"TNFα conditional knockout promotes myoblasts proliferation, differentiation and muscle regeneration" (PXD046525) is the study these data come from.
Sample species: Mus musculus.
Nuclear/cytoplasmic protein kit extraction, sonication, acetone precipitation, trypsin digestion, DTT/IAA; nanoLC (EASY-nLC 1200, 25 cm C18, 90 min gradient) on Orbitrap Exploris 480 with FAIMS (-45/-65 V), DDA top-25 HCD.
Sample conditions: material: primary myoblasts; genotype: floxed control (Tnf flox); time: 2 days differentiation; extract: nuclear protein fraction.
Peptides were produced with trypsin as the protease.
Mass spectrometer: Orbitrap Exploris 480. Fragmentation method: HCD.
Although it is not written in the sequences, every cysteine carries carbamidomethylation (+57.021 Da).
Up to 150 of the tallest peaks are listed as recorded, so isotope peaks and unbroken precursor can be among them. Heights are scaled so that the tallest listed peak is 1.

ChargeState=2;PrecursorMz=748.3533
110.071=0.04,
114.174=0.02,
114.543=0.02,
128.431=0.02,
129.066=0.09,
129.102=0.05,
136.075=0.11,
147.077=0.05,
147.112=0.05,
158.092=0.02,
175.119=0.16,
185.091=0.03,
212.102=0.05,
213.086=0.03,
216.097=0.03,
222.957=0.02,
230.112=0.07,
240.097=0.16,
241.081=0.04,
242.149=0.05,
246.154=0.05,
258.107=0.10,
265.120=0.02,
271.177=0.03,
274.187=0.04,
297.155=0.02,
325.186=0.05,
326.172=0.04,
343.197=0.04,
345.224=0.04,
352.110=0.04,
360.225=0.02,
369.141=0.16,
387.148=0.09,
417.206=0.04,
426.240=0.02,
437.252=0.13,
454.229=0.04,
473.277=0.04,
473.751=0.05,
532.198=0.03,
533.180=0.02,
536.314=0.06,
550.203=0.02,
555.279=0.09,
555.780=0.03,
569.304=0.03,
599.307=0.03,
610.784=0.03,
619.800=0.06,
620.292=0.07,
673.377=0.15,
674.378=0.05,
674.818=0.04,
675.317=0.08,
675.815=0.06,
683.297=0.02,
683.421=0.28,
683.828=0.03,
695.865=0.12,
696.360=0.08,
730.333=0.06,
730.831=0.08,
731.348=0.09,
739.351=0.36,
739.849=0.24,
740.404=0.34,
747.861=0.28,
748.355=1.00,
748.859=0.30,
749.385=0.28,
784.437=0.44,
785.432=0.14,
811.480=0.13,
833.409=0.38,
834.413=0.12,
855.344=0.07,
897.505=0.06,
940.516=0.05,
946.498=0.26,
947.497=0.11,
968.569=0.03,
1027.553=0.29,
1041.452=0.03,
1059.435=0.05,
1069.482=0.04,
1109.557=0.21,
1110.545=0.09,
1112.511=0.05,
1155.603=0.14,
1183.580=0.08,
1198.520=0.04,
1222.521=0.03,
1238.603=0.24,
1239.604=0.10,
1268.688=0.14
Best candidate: EQEYLCHVYVR [0.99]
Modified residues: only the fixed ones
Formula: C66H98N18O20S
Theoretical neutral mass: 1494.6925 Da
Intensity explained: 54%
Bonds covered: 10 of 10
From protein: Synaptobrevin homolog YKT6 (Ykt6, Q9CQW1)
Protein positions: 61-71
Taxon: Mus musculus
Measured neutral mass: 1494.692 Da
Order not shown by the fragments: none
Assignments: imm H at 110.071, imm Y at 136.075, y1-NH3 at 158.092, y1 at 175.119, a2 at 230.112, b2-H2O at 240.097, b2-NH3 at 241.081, b2 at 258.107, y2 at 274.187, b3-H2O at 369.141, b3 at 387.148, y6²⁺ at 417.206, y3 at 437.252, y7²⁺ at 473.751, b4-H2O at 532.198, b4-NH3 at 533.180, y4 at 536.314, y8²⁺ at 555.279, y8²⁺ 13C at 555.780, y9²⁺ at 619.800, y5 at 673.377, y5 13C at 674.378, y10-H2O²⁺ at 674.818, y10-NH3²⁺ at 675.317, y10-NH3²⁺ 13C at 675.815, y10²⁺ at 683.828, precursor-H2O²⁺ at 739.351, precursor-H2O²⁺ 13C at 739.849, precursor²⁺ at 748.355, precursor²⁺ 13C at 748.859, y6 at 833.409, y6 13C at 834.413, y7 at 946.498, y7 13C at 947.497, b8-H2O at 1041.452, y8 at 1109.557, b9 at 1222.521, y9 at 1238.603, y9 13C at 1239.604